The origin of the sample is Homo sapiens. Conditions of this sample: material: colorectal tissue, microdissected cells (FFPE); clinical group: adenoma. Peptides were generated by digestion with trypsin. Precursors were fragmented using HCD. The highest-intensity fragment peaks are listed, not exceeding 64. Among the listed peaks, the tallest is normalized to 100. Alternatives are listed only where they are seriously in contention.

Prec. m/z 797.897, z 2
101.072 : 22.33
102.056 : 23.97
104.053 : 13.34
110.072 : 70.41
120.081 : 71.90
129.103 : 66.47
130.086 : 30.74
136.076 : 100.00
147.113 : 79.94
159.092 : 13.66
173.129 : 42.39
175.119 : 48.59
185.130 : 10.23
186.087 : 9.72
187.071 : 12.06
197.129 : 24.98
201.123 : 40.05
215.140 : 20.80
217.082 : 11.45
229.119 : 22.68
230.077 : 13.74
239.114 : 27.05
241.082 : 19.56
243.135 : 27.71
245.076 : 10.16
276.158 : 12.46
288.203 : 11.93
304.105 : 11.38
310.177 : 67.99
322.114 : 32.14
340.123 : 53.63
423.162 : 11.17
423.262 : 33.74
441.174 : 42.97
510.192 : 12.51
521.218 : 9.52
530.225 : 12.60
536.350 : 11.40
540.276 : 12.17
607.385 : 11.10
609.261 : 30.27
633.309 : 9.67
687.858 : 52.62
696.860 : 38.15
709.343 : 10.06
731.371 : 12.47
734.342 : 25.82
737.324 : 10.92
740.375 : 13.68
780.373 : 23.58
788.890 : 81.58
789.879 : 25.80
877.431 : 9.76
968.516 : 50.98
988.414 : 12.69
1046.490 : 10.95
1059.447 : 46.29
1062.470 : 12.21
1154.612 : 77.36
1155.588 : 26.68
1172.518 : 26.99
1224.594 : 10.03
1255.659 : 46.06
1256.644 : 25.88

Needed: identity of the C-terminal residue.
Lysine [K].

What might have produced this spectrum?
DSHTSVTMEALLYK
Estimated probability: 99%
Other candidates: -

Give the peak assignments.
  102.056 imm(E)
  104.053 imm(M)
  110.072 imm(H)
  129.103 y1-H2O
  130.086 y1-NH3
  136.076 imm(Y)
  147.113 y1
  173.129 internal-VT-CO
  185.130 internal-AL
  201.123 internal-VT
  239.114 internal-HT
  310.177 y2
  322.114 b3-H2O
  340.123 b3
  423.162 b4-H2O
  423.262 y3
  441.174 b4
  510.192 b5-H2O
  521.218 b10-H2O++
  530.225 b10++
  536.350 y4
  607.385 y5
  609.261 b6-H2O
  687.858 y12-H2O++
  696.860 y12++
  731.371 y13-H2O++
  740.375 y13++
  788.890 parent-H2O++
  968.516 y8
  988.414 b9
  1059.447 b10
  1154.612 y10
  1172.518 b11
  1255.659 y11

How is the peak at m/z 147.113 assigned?
m/z 147.113 is identified as y1, representing the last residue (K), charge 1+.

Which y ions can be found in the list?
y1, y2, y3, y4, y5, y8, y10, y11, y12 and y13.

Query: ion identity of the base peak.
m/z: 136.076 | Ion: imm(Y) | Description: the immonium ion of tyrosine